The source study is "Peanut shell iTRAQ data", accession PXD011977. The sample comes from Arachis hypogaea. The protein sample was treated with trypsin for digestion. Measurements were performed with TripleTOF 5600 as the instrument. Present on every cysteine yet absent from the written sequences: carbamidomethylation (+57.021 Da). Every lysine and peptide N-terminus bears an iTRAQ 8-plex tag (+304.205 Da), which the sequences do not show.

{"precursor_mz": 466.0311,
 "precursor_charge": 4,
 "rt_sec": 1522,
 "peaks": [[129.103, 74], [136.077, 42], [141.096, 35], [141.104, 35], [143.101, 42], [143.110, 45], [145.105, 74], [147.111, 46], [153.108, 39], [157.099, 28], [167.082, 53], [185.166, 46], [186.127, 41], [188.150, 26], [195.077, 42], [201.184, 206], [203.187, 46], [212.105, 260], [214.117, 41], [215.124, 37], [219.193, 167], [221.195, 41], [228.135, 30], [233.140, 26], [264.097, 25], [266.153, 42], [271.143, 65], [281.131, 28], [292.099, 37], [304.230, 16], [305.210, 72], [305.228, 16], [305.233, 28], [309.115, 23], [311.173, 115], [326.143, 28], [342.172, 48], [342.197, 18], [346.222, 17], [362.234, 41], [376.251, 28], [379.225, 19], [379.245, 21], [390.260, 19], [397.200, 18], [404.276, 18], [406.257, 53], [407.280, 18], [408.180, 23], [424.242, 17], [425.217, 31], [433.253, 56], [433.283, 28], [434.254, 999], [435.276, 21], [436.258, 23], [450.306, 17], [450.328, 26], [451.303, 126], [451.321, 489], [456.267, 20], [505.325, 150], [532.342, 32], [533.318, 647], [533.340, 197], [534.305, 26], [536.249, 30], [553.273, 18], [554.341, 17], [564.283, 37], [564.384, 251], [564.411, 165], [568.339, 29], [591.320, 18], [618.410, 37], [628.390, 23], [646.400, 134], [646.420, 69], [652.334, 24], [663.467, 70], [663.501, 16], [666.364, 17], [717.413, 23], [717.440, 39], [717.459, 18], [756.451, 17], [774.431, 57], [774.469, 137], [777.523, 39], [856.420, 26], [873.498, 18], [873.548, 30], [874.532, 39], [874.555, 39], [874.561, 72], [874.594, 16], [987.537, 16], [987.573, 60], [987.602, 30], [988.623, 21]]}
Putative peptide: EVIAGVNPNVIK
Match probability: 0.99
Matched intensity: 51% | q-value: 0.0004 | Order not shown by the fragments: none
Peak labels: b1 = 434.25 | b2 = 533.32 | y1 = 451.32 | y2 = 564.41 | a2 = 505.33 | b5 = 774.47 | b3 = 646.40 | int VNP = 311.17 | tag ion = 305.21 | y5 = 874.56 | y3 = 663.47 | b7 = 987.57 | a1 = 406.26 | int VN = 214.12 | b4 = 717.44 | y4 = 777.52 | a3 = 618.41 | int VNPN = 425.22 | int AGV = 228.14 | b6 = 873.55 | int NPN = 326.14 | b3-H2O = 628.39 | y6 = 988.62 | b5-H2O = 756.45